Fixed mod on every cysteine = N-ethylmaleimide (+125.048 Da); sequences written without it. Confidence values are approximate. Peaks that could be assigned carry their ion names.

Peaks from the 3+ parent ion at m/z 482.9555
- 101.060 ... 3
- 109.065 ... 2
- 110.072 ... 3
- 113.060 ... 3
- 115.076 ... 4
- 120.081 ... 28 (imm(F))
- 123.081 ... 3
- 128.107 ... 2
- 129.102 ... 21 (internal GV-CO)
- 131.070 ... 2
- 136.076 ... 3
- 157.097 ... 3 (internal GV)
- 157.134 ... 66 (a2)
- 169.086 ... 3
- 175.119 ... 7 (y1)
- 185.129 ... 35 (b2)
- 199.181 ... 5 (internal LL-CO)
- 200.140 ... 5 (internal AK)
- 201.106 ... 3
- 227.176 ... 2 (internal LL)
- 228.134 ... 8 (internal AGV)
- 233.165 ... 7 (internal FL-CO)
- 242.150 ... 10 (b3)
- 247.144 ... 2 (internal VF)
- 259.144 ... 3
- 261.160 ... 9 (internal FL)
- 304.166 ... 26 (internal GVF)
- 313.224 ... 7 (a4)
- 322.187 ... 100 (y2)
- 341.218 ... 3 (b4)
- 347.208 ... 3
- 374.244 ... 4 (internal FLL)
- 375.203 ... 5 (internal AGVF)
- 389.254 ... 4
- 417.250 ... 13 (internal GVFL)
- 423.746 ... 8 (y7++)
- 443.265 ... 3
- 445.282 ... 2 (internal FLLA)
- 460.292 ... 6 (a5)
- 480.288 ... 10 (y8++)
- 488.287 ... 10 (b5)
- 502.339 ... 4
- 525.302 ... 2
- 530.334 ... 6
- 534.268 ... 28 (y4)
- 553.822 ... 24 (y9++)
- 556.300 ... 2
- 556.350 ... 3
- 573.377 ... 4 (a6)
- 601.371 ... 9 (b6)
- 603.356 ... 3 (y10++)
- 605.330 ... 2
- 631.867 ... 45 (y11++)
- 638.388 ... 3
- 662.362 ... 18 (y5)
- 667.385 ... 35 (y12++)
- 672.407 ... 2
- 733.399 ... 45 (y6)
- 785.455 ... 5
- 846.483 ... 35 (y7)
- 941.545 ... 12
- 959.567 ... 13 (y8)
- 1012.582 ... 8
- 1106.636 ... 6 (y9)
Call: LAGVFLLAKPDFR (confidence 99%)
Mods: none; Chemical formula: C70H111N17O16; Calculated mass: 1445.8395 Da; Mass error: +3.6 ppm; Matched intensity: 88%; Bonds covered: 11 of 12; Order not fixed by the main ion series: P10-D11

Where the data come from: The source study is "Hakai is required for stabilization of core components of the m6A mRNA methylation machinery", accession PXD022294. This sample is of Drosophila melanogaster origin. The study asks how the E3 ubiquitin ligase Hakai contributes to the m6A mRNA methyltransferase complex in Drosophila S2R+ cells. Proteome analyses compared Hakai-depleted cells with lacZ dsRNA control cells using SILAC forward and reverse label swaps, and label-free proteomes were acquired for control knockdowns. Sample conditions: strain: S2R+; material: cells; silac mix: Hakai knockdown (heavy) vs lacZ control knockdown (light), forward. The proteins underwent trypsin digestion. For these measurements the instrument was Q Exactive Plus and fragmentation was done by HCD.